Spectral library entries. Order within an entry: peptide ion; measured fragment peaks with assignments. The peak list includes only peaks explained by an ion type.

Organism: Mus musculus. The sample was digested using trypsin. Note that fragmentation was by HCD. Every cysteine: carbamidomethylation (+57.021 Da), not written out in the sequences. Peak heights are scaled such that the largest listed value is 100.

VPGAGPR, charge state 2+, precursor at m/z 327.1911
127.087  2 = int PG-CO, 155.082  6 = int PG, 169.134  6 = a2, 175.119  3 = y1
197.129  3 = b2, 226.119  1 = int PGA, 277.656  100 = y6++, 312.166  1 = y3-NH3
329.193  3 = y3, 400.231  9 = y4, 440.225  1 = y5-NH3, 457.252  44 = y5
554.305  23 = y6
Confidence: 0.99

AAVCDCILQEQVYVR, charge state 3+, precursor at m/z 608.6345
101.072  62 = Q immonium, 102.056  26 = E immonium, 115.087  31 = a2, 133.043  8 = C(cam) immonium
136.076  35 = Y immonium, 143.082  29 = b2, 158.093  8 = y1-NH3, 175.119  92 = y1
242.150  26 = b3, 257.162  8 = y2-NH3, 274.188  26 = y2, 357.177  27 = int EQV
375.133  6 = int VCD, 386.167  7 = int QEQ, 389.149  7 = int DCI, 420.224  8 = y3-NH3
436.096  25 = int CDC, 437.251  79 = y3, 452.237  7 = y7-H2O++, 517.208  7 = b5
536.320  69 = y4, 549.180  9 = int CDCI, 647.350  9 = y5-NH3, 664.379  68 = y5
677.239  29 = b6, 775.411  8 = y6-H2O, 790.323  32 = b7, 793.420  100 = y6
904.453  38 = y7-NH3, 921.479  93 = y7, 1034.561  41 = y8
Confidence: 0.99

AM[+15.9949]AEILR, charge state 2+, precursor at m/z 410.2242
102.055  6 = E immonium, 112.087  3 = R-NH3 immonium, 155.082  25 = b2-CH4SO, 158.092  4 = y1-NH3
175.119  39 = y1, 219.080  19 = b2, 271.177  6 = y2-NH3, 288.203  9 = y2
290.117  2 = b3, 314.171  3 = int AEI, 366.193  2 = y6-NH3++, 378.224  23 = p-CH4SO++
401.287  13 = y3, 512.319  2 = y4-H2O, 530.330  22 = y4, 601.367  100 = y5
Confidence: 0.99

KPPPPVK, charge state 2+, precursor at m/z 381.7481
101.108  3 = a1, 129.102  100 = y1-H2O, 130.087  29 = y1-NH3, 147.113  34 = y1
208.145  4 = b2-H2O, 226.155  16 = b2, 259.160  2 = b5++, 269.174  8 = y5++
305.197  2 = b3-H2O, 317.700  25 = y6++, 343.234  8 = y3, 391.233  2 = int PPPV
420.260  8 = b4, 422.276  4 = y4-H2O, 440.287  40 = y4, 488.287  11 = int PPPPV
537.340  58 = y5, 616.383  3 = b6, 634.393  52 = y6
Confidence: 0.99

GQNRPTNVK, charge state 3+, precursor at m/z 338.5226
101.072  3 = Q immonium, 112.087  3 = R-NH3 immonium, 129.103  82 = y1-H2O, 130.087  58 = y1-NH3
147.113  55 = y1, 158.093  4 = a2, 169.061  38 = b2-NH3, 186.087  25 = b2
216.098  2 = int TN, 220.106  9 = b4-NH3++, 246.181  11 = y2, 271.152  11 = y5-NH3++
279.666  8 = y5++, 295.140  3 = int PTN-H2O, 313.151  2 = int PTN, 357.716  9 = y6++
360.225  10 = y3, 405.733  4 = y7-H2O++, 406.225  10 = y7-NH3++, 412.219  3 = int PTNV
414.738  100 = y7++, 439.205  2 = b4-NH3, 461.273  9 = y4, 469.251  7 = int NRPT
470.254  83 = y8-NH3++, 558.325  21 = y5
Confidence: 0.99